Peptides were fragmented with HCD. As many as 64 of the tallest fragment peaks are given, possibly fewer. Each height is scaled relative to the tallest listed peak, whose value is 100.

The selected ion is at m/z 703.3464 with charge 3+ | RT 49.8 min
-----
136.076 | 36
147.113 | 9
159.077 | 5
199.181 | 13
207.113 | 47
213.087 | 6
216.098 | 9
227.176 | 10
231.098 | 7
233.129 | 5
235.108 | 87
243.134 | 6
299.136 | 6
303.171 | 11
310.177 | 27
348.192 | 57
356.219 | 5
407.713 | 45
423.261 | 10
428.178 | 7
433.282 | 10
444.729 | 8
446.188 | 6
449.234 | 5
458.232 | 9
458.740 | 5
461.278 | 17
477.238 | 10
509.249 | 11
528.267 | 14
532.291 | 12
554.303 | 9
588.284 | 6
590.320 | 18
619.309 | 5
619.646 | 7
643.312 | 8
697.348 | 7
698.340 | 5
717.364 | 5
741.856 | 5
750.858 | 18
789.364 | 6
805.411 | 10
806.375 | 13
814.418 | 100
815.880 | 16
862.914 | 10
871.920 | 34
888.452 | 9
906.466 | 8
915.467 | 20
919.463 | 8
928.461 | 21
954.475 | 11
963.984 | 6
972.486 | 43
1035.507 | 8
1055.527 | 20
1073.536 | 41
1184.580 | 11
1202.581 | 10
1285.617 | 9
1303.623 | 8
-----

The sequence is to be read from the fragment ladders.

The precursor, m/z 703.3464 with charge state 3+, has neutral mass 2107.017 Da.

y ions in order from the C-terminus, measured from water plus a proton (19.018):
y1 147.113: +128.095 = K
y2 310.177: +163.064 = Y
y3 423.261: +113.084 = L/I
y4 554.303: +131.042 = M
y5 717.364: +163.061 = Y
y6 814.418: +97.054 = P
y7 915.467: +101.049 = T
y8 972.486: +57.019 = G
y9 1073.536: +101.050 = T
y10 1202.581: +129.045 = E
y11 1303.623: +101.042 = T
From the last y ion to the whole peptide (MH+): 804.40 = residues not identified by this step

Reading from the N-terminal end, the b series starts at a proton (1.007):
b2 235.108: +234.101 = a gap consistent with A + Y, or F + S, or H + P
b3 348.192: +113.084 = L/I
b4 461.278: +113.086 = L/I
b5 590.320: +129.042 = E
b7 805.411: +215.091 = a gap consistent with N + T, or Q + S
b8 906.466: +101.055 = T
b9 1035.507: +129.041 = E

Result: [234.101 Da]LLE[215.091 Da]TETGTPYMLYK, incomplete where a mass is shown. Mass does not tell L from I, so L stands for either.

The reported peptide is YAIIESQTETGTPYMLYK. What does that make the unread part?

YA weighs 234.100, for the gap of 234.101.
SQ weighs 215.091, for the gap of 215.091.
Calculated mass 2107.018 Da; observed 2107.017 Da.

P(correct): 99%
Interpreted peaks:
814.418  y6
235.108  b2
348.192  b3
207.113  a2
407.713  y6^2
972.486  y8
1073.536  y9
136.076  Imm-Y
871.920  y15-H2O^2
310.177  y2
928.461  y16-H2O^2
915.467  y7
1055.527  y9-H2O
590.320  b5
750.858  y13-H2O^2
461.278  b4
528.267  y9-H2O^2
199.181  int II-CO
954.475  y8-H2O
423.261  y3
227.176  int II
805.411  b7
1202.581  y10
433.282  a4
888.452  b8-H2O
554.303  y4
147.113  y1
1285.617  y11-H2O
458.232  y7^2
216.098  int SQ
906.466  b8
643.312  y11-H2O^2
1035.507  b9
1303.623  y11
697.348  precursor-H2O^3
231.098  int TE
213.087  int TE-H2O
963.984  y17-H2O^2
243.134  int IE
446.188  int ESQT
717.364  y5
159.077  int TG
356.219  int IIE
449.234  y7-H2O^2